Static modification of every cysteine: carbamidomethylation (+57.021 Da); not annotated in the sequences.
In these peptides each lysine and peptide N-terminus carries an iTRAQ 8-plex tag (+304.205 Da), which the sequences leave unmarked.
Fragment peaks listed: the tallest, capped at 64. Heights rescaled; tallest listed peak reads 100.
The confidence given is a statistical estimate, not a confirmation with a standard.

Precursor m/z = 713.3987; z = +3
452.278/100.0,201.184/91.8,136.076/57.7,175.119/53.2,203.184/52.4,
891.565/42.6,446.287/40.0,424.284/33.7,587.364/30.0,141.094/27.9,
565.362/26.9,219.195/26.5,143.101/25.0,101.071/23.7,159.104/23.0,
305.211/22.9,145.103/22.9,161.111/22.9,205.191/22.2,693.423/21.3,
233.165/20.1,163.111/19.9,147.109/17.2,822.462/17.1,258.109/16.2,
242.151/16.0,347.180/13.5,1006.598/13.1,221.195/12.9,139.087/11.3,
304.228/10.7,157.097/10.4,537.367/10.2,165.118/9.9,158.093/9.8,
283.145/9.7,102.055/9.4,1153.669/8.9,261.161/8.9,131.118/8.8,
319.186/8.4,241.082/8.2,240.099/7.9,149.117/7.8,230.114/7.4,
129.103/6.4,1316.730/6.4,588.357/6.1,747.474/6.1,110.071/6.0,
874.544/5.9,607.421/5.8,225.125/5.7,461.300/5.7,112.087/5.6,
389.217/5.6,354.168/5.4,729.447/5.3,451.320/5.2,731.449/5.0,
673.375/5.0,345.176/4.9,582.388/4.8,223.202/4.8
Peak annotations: y1 = 175.119; y2 = 607.421; y5 = 891.565; y5^2 = 446.287; y6 = 1006.598; y7 = 1153.669; y8 = 1316.730; b1 = 452.278; b2 = 565.362; b3 = 693.423; b4 = 822.462; y1-17 = 158.093; y5-17 = 874.544; a1 = 424.284; a2 = 537.367; imm Q = 101.071; imm E = 102.055; imm R-17 = 112.087; imm Y = 136.076; cleaved tag = 305.211
Assignment: FLQEYFDGNLKR - 99%
PTMs: only the fixed ones
Elemental formula: C85[13C]14H152N24[15N]2O26
Theoretical neutral mass: 2137.1781 Da
Matched intensity: 44%
Protein match: Protein disulfide-isomerase A3 (Pdia3, P11598)
Location: 352-363
Precursor neutral mass: 2137.174 Da

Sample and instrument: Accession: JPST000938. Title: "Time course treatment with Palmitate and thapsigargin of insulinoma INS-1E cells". Sample organism: Rattus rattus. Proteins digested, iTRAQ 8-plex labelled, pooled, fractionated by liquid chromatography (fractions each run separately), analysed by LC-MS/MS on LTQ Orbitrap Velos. Sample conditions: material: INS-1E insulinoma cells; strain: INS-1E. Enzyme: trypsin. Instrument and fragmentation method: LTQ Orbitrap Velos, HCD.